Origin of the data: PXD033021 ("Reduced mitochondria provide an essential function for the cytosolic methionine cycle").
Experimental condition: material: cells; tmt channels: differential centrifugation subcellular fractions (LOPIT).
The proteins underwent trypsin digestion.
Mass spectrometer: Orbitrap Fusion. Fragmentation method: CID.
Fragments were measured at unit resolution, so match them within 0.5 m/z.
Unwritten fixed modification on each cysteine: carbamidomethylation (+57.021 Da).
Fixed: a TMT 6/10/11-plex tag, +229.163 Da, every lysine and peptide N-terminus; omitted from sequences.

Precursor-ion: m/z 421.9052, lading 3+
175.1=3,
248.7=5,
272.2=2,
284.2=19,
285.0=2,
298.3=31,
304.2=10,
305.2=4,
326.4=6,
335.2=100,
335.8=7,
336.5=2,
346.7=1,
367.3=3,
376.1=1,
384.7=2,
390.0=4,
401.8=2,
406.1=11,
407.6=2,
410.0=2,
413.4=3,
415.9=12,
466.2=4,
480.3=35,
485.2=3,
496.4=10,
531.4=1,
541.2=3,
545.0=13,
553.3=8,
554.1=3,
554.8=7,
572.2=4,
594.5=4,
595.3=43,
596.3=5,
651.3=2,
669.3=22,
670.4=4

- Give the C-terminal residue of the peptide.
  Arginine, R.

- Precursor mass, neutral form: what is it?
  1262.694 Da. Working: subtract the proton mass 1.00728 from the m/z, then multiply by 3.

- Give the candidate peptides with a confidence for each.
  1. HEVPSNVPR (confident)

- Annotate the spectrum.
  175.1 -> y1 | 485.2 -> y4 | 572.2 -> y5 | 669.3 -> y6 | 335.2 -> y6++ | 367.3 -> b1 | 248.7 -> b2++ | 595.3 -> b3 | 298.3 -> b3++ | 496.4 -> b2 or b7++ | 415.9 -> prec-H2O+++ | 596.3 -> b3 isotope | 670.4 -> y6 isotope

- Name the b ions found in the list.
  b1, b2 and b3.

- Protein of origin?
  von Willebrand factor type A domain protein (PAPYR_825, A0ABQ8UZ18), residues 668 to 676.

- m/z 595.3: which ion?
  The ion b3 gives the peak at m/z 595.3; it corresponds to the first 3 residues (HEV), charge 1+.

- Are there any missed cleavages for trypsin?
  No.